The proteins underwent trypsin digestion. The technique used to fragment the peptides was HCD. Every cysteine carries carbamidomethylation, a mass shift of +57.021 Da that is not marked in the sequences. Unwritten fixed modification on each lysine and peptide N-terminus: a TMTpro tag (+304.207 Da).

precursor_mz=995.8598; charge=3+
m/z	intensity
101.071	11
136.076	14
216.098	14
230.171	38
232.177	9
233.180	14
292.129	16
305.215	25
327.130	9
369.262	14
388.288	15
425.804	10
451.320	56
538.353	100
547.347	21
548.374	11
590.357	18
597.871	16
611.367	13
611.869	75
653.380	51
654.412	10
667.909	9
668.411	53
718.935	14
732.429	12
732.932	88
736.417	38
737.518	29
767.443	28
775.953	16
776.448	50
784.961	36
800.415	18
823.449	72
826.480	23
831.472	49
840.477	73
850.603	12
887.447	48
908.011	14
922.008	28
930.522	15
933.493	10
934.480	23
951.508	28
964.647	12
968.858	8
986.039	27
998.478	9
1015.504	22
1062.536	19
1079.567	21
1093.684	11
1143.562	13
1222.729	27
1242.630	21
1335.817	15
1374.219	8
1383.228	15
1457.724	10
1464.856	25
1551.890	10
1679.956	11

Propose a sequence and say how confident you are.
KINEELESQYQQSM(+15.99)DSK
Est. probability: 99%
Close rivals: none found

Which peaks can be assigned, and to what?
101.071 imm Q; 136.076 imm Y; 216.098 int(SQ); 292.129 int(QY); 305.215 tag ion; 369.262 b1++; 425.804 b2++; 451.320 y1; 538.353 y2; 547.347 b4++; 611.869 b5++; 653.380 y3; 668.411 b6++; 732.932 b7++; 736.417 y4-CH4SO; 737.518 b1; 767.443 b8-H2O++; 776.448 b8++; 800.415 y4; 823.449 y5-CH4SO; 831.472 b9-H2O++; 840.477 b9++; 850.603 b2; 887.447 y5; 922.008 b10++; 951.508 y6-CH4SO; 964.647 b3; 986.039 b11++; 998.478 y6-NH3; 1015.504 y6; 1079.567 y7-CH4SO; 1093.684 b4; 1143.562 y7; 1222.729 b5; 1242.630 y8-CH4SO; 1335.817 b6; 1457.724 y10-CH4SO; 1464.856 b7; 1551.890 b8; 1679.956 b9

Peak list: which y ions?
y1, y2, y3, y4, y5, y6 and y7.

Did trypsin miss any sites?
1 in total, after K1.